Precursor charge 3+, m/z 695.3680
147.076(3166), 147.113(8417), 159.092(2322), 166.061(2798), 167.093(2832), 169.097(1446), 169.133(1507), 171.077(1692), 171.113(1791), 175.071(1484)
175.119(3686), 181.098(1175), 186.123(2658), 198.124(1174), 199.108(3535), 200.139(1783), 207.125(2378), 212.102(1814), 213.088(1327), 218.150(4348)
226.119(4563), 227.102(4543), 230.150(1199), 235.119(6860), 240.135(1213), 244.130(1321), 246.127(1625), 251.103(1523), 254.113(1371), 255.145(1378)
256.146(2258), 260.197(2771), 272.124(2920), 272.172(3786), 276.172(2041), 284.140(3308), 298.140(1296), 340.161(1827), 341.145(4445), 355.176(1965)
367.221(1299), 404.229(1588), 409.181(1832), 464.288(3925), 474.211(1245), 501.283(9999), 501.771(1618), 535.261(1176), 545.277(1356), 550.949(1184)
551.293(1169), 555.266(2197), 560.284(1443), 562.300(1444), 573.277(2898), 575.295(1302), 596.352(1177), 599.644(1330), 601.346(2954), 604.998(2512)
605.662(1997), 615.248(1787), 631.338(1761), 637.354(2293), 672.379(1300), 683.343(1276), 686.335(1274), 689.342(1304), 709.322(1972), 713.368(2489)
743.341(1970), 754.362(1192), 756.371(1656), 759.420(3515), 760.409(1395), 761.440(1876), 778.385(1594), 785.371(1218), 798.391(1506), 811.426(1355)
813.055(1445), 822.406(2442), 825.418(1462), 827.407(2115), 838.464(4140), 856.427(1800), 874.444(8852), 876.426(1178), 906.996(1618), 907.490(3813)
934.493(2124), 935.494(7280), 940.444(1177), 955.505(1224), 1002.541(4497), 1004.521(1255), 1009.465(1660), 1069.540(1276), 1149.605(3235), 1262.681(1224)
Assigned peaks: {"147.113": "y1", "260.197": "y2", "464.288": "y4", "601.346": "y5", "672.379": "y6", "759.420": "y7", "874.444": "y8", "1002.541": "y9", "501.771": "y9++", "1149.605": "y10", "1262.681": "y11", "838.464": "y15++", "906.996": "y16++", "604.998": "y16+++", "955.505": "y17++", "175.071": "b2", "272.124": "b3", "409.181": "b4", "709.322": "b7", "822.406": "b8", "935.494": "b9", "856.427": "y8-H2O", "254.113": "b3-H2O", "147.076": "a2", "244.130": "a3", "535.261": "internal PHGKD"}
Peptide call: SSPHGKDLLFKDSAHGFLK
Estimated confidence: 0.99
Other possibilities: n/a
Theoretical neutral mass: 2083.0851 Da | Precursor error: -1.4 ppm | Intensity explained: 33% | Backbone bonds with an ion: 14 of 18 | From protein: Serotransferrin (TF, P02787) | Species: Homo sapiens | Precursor neutral mass: 2083.082 Da

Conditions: The sample originates from Homo sapiens. Sample conditions: strain: primary adipose-derived stem cells; medium: StemPro E8 serum- and albumin-free medium; time: 24 h preconditioning; method: nanoUPLC C18 reversed phase, Q Exactive Plus, positive mode, label-free. Frag. method: HCD.